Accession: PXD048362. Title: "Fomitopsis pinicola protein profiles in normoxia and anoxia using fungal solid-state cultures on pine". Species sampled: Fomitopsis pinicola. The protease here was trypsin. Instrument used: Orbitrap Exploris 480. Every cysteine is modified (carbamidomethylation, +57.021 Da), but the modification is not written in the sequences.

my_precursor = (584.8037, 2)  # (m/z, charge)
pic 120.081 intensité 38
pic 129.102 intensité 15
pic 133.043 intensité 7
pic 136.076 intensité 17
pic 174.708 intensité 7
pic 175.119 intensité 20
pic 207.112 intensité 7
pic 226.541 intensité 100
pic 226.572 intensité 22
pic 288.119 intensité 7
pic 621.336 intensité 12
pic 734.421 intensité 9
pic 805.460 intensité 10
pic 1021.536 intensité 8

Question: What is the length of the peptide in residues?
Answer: 10 residues.

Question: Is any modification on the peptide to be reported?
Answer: No, none to report.

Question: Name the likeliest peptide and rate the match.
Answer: FSEALFIADR (confidence 99%)

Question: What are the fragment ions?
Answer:
120.081 → immonium F
175.119 → y1
207.112 → a2
288.119 → int(SEA)
621.336 → y5
734.421 → y6
805.460 → y7
1021.536 → y9

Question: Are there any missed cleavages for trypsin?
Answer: No missed sites.

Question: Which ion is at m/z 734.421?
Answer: m/z 734.421 = y6; the last 6 residues (LFIADR), charge 1+.